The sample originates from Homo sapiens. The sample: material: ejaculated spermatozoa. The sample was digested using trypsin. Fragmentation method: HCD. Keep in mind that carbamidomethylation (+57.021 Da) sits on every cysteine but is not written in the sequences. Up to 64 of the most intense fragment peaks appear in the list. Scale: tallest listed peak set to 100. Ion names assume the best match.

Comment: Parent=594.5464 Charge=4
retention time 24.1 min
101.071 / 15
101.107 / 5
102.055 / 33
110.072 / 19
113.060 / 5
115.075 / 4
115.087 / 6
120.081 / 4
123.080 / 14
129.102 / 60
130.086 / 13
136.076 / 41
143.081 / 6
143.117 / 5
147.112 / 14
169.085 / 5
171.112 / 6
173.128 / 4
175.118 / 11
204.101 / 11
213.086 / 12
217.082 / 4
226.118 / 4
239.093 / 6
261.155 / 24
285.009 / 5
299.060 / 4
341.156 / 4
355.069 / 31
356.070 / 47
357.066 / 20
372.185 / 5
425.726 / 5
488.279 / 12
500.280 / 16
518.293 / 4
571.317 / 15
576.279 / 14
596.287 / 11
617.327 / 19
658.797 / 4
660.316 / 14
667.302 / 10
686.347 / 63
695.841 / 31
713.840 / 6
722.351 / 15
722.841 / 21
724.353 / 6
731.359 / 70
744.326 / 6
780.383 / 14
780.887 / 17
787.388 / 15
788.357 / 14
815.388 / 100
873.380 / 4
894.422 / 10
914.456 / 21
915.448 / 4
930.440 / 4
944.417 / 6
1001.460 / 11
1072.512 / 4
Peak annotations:
147.112,y(1) +K
261.155,y(2) +N
518.293,y(4) +KE
596.287,y(9)^2+
660.316,y(10)^2+ +Q
695.841,y(11)^2+ +A
731.359,y(12)^2+ +A
780.887,y(13)^2+ +V
500.280,b(4)
571.317,b(5) +A
686.347,b(6) +D
815.388,b(7) +E
914.456,b(8) +V
129.102,y(1)-H2O
130.086,y(1)-NH3
372.185,y(3)-H2O
722.351,y(12)-H2O^2+
722.841,y(12)-NH3^2+
894.422,y(15)-NH3^2+
787.388,a(7)
115.087,internal AA-CO
143.081,internal AA
143.117,internal VA-CO
171.112,internal VA
101.071,immonium Q
101.107,immonium K
102.055,immonium E
Peptide: TRLEADEVAAQLERCDKENK (0.99)
Modifications: only the fixed ones
Formula: C96H163N31O37S
Calculated monoisotopic mass: 2374.1547 Da
Error: +0.8 ppm
Matched intensity: 61%
Taxon: Homo sapiens
Order not shown by the fragments: T1-E4, L12-D16, K17-E18